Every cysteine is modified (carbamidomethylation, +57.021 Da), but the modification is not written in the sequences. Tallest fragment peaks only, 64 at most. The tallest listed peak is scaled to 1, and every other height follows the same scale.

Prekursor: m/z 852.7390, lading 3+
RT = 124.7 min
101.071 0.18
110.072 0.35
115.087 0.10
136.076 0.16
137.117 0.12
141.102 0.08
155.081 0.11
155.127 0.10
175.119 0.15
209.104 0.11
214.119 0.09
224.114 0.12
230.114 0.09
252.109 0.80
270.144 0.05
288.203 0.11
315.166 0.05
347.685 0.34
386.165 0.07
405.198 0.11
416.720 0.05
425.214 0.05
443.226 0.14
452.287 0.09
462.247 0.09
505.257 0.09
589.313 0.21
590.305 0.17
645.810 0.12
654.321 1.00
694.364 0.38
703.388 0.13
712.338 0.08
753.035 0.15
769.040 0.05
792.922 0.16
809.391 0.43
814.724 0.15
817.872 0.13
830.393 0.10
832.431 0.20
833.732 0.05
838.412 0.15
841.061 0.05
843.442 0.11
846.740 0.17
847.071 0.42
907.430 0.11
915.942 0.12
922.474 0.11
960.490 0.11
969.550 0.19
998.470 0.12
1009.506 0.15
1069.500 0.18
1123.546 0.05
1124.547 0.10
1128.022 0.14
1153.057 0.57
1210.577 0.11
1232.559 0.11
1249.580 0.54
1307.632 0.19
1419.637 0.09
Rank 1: [Carbamyl]-AHPLQLEQSSDPSNSIDGPDHLR [0.99]
Modified residues: carbamylation on the N-terminus | Molecular formula: C106H166N34O40 | Calculated mass: 2555.2001 Da | Error: -1.9 ppm | Source protein: Trafficking protein particle complex subunit 8 (TRAPPC8, Q9Y2L5) | Residues: 297-319 | Precursor neutral mass: 2555.195 Da | Order not shown by the fragments: P3-L4, S9-D11, G18-H21
Annotation: 101.071 [Q immonium], 110.072 [H immonium], 155.081 [GP internal], 175.119 [y1], 224.114 [a2], 252.109 [b2], 288.203 [y2], 315.166 [NSI internal], 347.685 [y6^2], 386.165 [PSNS internal], 405.198 [y7^2], 416.720 [b7^2], 452.287 [PLQL internal], 462.247 [b4], 505.257 [y9^2], 590.305 [b5], 645.810 [y12-NH3^2], 654.321 [y12^2], 694.364 [y6], 703.388 [b6], 769.040 [y21^3], 809.391 [y7], 814.724 [y22^3], 817.872 [b15^2], 832.431 [b7], 846.740 [parent-H2O^3], 847.071 [parent-NH3^3], 922.474 [y8], 960.490 [b8], 1009.506 [y9], 1123.546 [y10], 1153.057 [y21^2], 1210.577 [y11], 1232.559 [b11-NH3], 1249.580 [b11], 1307.632 [y12]

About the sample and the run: Species sampled: Homo sapiens. Recorded for this sample: material: cells; strain: 143B.TK- and its rho0 derivative (mixed); method: SILAC labelling, Q Exactive; silac mix: rho0 cells versus parental 143B.TK- cells. Protease for the digest: trypsin. Dissociation method: HCD.